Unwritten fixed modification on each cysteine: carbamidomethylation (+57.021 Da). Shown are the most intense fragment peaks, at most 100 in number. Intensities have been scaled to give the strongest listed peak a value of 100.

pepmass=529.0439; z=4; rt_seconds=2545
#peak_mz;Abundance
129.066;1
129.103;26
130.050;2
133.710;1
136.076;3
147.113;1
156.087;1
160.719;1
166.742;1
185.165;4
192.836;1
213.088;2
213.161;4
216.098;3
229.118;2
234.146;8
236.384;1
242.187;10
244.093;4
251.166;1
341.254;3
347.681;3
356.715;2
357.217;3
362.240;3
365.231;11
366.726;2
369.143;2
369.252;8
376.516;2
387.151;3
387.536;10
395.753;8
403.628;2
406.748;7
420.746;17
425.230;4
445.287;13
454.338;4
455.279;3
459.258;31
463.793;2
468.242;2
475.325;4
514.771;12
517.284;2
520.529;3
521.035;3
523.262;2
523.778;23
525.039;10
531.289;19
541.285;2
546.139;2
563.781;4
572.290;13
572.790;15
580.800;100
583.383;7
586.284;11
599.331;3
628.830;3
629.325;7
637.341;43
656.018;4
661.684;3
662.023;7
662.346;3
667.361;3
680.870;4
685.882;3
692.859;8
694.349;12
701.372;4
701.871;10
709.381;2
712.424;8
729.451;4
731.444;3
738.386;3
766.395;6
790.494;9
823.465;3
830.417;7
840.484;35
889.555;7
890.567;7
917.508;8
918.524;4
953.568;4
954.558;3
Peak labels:
129.103,y1-H2O
147.113,y1
185.165,int(VL-CO)
213.161,int(VL)
216.098,int(NE-CO)
234.146,y2
242.187,b2
244.093,int(NE)
341.254,b3
356.715,b6(2+)
357.217,y6-H2O(2+)
362.240,y3
369.143,int(EEQ-H2O)
387.151,int(EEQ)
387.536,y10(3+)
420.746,b7(2+)
425.230,y11(3+)
454.338,b4
459.258,y8(2+)
475.325,y4
514.771,y9-H2O(2+)
523.778,y9(2+)
572.290,y10-NH3(2+)
572.790,y10-NH3(2+) M+1
580.800,y10(2+)
583.383,b5
628.830,y11-NH3(2+)
637.341,y11(2+)
667.361,y17(3+)
692.859,y12-NH3(2+)
701.372,y12(2+)
712.424,b6
731.444,y6
823.465,b7-NH3
830.417,y14(2+)
840.484,b7
917.508,y8
953.568,b8
Rank 1: IKVLEEQINEGEQQLKSK
Posterior probability: 99%
Mods: none
Monoisotopic mass: 2112.1426 Da
Error: +1.8 ppm
Cleavages seen: 15 of 17
Source protein: Sorting nexin-4 (SNX4, O95219)
Observed mass: 2112.146 Da
Order taken from the database: G11-E12

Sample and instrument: This sample is of Homo sapiens origin. Protease: trypsin. Fragmentation mode: HCD.